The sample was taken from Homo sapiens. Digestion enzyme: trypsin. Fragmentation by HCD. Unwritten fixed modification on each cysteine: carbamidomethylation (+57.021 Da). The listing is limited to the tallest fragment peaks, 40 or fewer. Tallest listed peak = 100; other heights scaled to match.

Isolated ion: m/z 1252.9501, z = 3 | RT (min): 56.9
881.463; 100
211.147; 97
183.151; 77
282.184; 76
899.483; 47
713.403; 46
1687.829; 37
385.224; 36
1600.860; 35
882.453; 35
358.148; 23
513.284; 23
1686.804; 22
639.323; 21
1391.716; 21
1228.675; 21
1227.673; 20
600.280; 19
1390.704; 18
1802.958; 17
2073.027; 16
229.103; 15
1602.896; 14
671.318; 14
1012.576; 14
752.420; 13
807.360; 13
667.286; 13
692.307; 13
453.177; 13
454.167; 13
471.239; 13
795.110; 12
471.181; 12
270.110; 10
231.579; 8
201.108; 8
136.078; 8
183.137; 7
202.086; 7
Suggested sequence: PLAPMELEPMYSNVNPGDSNPIYSQIWSIQHTK
Assignment confidence: high
Chemical formula: C168H254N42O52S2 | Calculated monoisotopic mass: 3755.7964 Da | Precursor mass error: +8.5 ppm | Intensity explained: 60% | Backbone bonds with an ion: 10 of 32
Fragment matches:
- 136.078: imm(Y)
- 183.151: a2
- 201.108: int(PM-CO)
- 202.086: int(SN)
- 211.147: b2
- 229.103: int(PM)
- 270.110: int(PGD)
- 282.184: b3
- 358.148: int(PME)
- 385.224: y3
- 513.284: y4
- 600.280: int(PMELE)
- 639.323: b6
- 713.403: y6
- 882.453: y7-NH3
- 899.483: y7
- 1012.576: y8
- 1600.860: y13
- 1686.804: b15